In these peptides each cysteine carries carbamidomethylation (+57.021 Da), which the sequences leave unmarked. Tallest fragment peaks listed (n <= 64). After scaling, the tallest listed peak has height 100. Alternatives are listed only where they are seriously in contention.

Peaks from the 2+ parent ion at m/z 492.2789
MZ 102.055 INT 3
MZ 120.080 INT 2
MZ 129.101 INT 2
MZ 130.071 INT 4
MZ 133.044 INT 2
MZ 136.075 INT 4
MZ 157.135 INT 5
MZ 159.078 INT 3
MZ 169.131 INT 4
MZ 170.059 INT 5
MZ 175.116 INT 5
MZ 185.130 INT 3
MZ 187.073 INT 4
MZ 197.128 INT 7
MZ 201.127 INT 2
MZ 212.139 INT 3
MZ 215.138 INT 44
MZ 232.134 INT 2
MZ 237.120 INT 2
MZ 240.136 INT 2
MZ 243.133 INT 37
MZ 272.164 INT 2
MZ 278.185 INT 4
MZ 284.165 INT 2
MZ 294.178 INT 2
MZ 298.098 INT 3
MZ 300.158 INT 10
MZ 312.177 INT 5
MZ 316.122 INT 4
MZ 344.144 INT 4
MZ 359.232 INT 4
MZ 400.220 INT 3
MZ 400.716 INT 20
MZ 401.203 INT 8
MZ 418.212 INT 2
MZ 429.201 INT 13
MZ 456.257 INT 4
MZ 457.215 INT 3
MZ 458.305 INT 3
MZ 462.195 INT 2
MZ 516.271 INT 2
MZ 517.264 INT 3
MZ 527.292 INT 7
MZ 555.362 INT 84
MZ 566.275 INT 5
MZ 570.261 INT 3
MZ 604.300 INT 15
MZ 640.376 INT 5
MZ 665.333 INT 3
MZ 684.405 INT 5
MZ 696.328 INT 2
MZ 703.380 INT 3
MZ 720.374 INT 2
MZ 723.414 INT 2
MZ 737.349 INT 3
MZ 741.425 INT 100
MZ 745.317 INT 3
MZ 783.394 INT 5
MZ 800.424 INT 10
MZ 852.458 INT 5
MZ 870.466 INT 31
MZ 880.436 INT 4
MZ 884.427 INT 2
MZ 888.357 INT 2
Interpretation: LEGEPVALR
Confidence in the match: confident
Molecular formula: C43H74N12O14; Theoretical neutral mass: 982.5447 Da; Intensity explained: 69%; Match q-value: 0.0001; Protein: Interleukin-1 receptor type 2 (IL1R2, P27930); Residues: 41-49; Taxon: Homo sapiens; Precursor neutral mass: 982.543 Da
What each peak is:
* 102.055 = immonium E
* 157.135 = internal AL-CO
* 159.078 = internal EG-CO
* 175.116 = y(1)
* 185.130 = internal AL
* 187.073 = internal EG
* 197.128 = internal PV
* 215.138 = a(2)
* 243.133 = b(2)
* 272.164 = a(3)
* 278.185 = y(5)^2
* 300.158 = b(3)
* 401.203 = a(4)
* 429.201 = b(4)
* 458.305 = y(4)
* 555.362 = y(5)
* 684.405 = y(6)
* 723.414 = y(7)-H2O
* 741.425 = y(7)
* 852.458 = y(8)-H2O
* 870.466 = y(8)

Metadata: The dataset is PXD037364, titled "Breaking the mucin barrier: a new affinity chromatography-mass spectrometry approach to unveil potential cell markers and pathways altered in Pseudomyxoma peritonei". The study covers Homo sapiens and Trypanosoma cruzi cruzi. The enzyme used for digestion was trypsin. The data come from TripleTOF 6600.